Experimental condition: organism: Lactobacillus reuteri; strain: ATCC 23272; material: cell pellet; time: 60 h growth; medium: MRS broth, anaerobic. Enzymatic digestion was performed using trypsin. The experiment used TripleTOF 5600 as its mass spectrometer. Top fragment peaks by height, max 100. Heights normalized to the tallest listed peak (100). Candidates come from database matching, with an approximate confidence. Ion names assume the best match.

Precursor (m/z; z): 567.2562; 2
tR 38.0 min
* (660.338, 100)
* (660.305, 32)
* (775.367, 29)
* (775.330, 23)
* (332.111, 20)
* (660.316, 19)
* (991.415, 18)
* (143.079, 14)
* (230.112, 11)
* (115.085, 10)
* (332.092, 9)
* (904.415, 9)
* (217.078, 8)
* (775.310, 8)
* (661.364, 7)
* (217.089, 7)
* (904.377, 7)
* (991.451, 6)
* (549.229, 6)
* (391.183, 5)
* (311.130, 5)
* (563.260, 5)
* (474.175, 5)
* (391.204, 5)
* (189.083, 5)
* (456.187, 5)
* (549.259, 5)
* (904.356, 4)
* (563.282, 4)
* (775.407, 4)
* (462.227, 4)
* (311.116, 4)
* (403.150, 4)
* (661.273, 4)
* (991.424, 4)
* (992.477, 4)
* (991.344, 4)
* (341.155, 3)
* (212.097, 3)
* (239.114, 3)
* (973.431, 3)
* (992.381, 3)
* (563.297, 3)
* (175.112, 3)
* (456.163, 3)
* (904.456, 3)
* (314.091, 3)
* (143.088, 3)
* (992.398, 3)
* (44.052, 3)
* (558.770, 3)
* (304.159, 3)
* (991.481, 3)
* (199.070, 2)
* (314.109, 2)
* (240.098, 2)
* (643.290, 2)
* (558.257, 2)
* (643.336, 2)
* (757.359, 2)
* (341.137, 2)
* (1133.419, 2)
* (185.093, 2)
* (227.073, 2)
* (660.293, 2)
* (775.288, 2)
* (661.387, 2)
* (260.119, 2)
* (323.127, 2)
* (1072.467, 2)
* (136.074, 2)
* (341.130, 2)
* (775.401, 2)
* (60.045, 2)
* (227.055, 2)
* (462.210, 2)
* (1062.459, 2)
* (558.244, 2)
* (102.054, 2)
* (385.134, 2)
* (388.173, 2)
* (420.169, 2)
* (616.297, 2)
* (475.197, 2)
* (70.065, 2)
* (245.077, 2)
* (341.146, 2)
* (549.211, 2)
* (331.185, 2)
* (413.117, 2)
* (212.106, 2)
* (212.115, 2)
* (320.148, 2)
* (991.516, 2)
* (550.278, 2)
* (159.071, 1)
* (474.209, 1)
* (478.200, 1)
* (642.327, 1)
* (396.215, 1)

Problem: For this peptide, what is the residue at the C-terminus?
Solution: Arginine, i.e. R.

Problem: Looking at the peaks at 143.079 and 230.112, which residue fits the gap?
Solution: The gap amounts to 87.033; the matching residue is serine (S) at residue mass 87.032.

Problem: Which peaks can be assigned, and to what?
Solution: 175.112 [y1], 304.159 [y2], 391.183 [y3], 462.227 [y4], 563.282 [y5], 660.338 [y6], 775.367 [y7], 388.173 [y7^2], 904.415 [y8], 991.424 [y9], 1062.459 [y10], 143.079 [b2], 230.112 [b3], 474.175 [b5], 642.327 [y6-18], 643.290 [y6-17], 757.359 [y7-18], 973.431 [y9-18], 212.106 [b3-18], 341.146 [b4-18], 456.163 [b5-18], 115.085 [a2], 558.257 [precursor-18^2], 260.119 [internal TAS], 314.091 [internal SED-18], 332.111 [internal SED], 60.045 [S immonium], 70.065 [P immonium], 102.054 [E immonium]

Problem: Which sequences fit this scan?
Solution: AASEDPTASER
Probability: 99%

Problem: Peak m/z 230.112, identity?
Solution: m/z 230.112 is due to b3, that is, the first 3 residues (AAS), charge 1+.

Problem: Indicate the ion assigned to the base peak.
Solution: The ion y6 gives the peak at m/z 660.338; it corresponds to the last 6 residues (PTASER), charge 1+.

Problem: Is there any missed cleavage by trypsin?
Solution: Zero missed sites.